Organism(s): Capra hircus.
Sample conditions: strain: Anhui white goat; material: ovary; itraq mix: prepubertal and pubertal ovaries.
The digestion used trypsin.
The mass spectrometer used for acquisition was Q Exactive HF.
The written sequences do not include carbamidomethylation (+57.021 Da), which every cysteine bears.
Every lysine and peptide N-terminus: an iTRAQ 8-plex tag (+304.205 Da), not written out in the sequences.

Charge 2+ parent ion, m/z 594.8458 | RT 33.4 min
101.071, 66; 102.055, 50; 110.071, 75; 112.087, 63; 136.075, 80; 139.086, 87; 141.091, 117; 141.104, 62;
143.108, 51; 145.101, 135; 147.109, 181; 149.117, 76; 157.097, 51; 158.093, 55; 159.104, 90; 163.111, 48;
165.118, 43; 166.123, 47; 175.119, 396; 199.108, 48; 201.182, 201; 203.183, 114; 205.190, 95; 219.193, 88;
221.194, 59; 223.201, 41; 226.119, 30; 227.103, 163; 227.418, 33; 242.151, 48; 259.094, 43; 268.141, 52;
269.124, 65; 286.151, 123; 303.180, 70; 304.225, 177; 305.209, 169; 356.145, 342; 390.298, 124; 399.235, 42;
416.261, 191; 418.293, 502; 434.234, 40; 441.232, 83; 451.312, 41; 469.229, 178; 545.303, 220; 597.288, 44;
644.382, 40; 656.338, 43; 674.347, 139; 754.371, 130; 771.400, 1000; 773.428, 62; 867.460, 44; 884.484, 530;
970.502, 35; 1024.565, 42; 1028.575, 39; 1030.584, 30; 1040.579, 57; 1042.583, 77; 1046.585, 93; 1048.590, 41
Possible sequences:
#1 LPEEIQR 0.90
#2 LPEELQR 0.10
Mass alone cannot separate the I and L versions.
Molecular formula: C45[13C]7H89N14[15N]O16; Monoisotopic mass: 1187.6817 Da; Mass error: -3.9 ppm; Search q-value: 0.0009; Observed mass: 1187.677 Da; Stretches of unproven order: none
Peaks accounted for (best match):
101.071, 66 (imm Q); 102.055, 50 (imm E); 110.071, 75 (unassigned); 112.087, 63 (imm R-17); 136.075, 80 (unassigned); 139.086, 87 (unassigned); 141.091, 117 (unassigned); 141.104, 62 (unassigned);
143.108, 51 (unassigned); 145.101, 135 (unassigned); 147.109, 181 (unassigned); 149.117, 76 (unassigned); 157.097, 51 (unassigned); 158.093, 55 (y1-17); 159.104, 90 (unassigned); 163.111, 48 (unassigned);
165.118, 43 (unassigned); 166.123, 47 (unassigned); 175.119, 396 (y1); 199.108, 48 (int. PE-28); 201.182, 201 (unassigned); 203.183, 114 (unassigned); 205.190, 95 (unassigned); 219.193, 88 (unassigned);
221.194, 59 (unassigned); 223.201, 41 (unassigned); 226.119, 30 (unassigned); 227.103, 163 (int. PE); 227.418, 33 (unassigned); 242.151, 48 (int. IQ); 259.094, 43 (int. EE); 268.141, 52 (unassigned);
269.124, 65 (unassigned); 286.151, 123 (y2-17); 303.180, 70 (y2); 304.225, 177 (unassigned); 305.209, 169 (unassigned); 356.145, 342 (int. PEE); 390.298, 124 (a1); 399.235, 42 (y3-17);
416.261, 191 (y3); 418.293, 502 (b1); 434.234, 40 (unassigned); 441.232, 83 (unassigned); 451.312, 41 (unassigned); 469.229, 178 (int. PEEI); 545.303, 220 (y4); 597.288, 44 (int. PEEIQ);
644.382, 40 (unassigned); 656.338, 43 (y5-18); 674.347, 139 (y5); 754.371, 130 (y6-17); 771.400, 1000 (y6); 773.428, 62 (b4); 867.460, 44 (unassigned); 884.484, 530 (unassigned);
970.502, 35 (unassigned); 1024.565, 42 (unassigned); 1028.575, 39 (unassigned); 1030.584, 30 (unassigned); 1040.579, 57 (unassigned); 1042.583, 77 (unassigned); 1046.585, 93 (unassigned); 1048.590, 41 (unassigned)